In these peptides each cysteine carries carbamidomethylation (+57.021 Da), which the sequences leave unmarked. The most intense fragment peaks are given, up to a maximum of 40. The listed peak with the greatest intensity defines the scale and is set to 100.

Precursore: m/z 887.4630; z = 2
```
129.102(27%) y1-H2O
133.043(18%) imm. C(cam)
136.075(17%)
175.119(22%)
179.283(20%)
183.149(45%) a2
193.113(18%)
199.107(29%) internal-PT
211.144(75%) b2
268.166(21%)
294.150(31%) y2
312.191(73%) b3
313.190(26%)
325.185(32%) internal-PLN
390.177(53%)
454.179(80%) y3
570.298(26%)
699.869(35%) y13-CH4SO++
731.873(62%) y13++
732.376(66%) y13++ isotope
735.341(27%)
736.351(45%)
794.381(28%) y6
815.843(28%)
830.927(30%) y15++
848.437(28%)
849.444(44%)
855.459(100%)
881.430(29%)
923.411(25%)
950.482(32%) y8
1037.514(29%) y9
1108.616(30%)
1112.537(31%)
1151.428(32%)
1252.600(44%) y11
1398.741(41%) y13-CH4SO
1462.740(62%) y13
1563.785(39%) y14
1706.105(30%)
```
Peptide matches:
- IPTPLNTSGVQVICM(+15.99)K 99%
Elemental formula: C76H132N20O24S2
Monoisotopic mass: 1772.9165 Da
Mass error: -2.8 ppm
Protein: AP-2 complex subunit mu (Ap2m1, P84091)
Species: Mus musculus
Precursor neutral mass: 1772.911 Da

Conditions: The sample was taken from Mus musculus. Conditions of this sample: material: retina; genotype: Pde6b rd10 homozygous; health: retinitis pigmentosa model; time: postnatal day 38; setting: dark rearing to postnatal day 28, then cyclic light rearing for 9 days; sex: male. Protein digestion was performed with trypsin. Spectra from Q Exactive, fragmentation method HCD.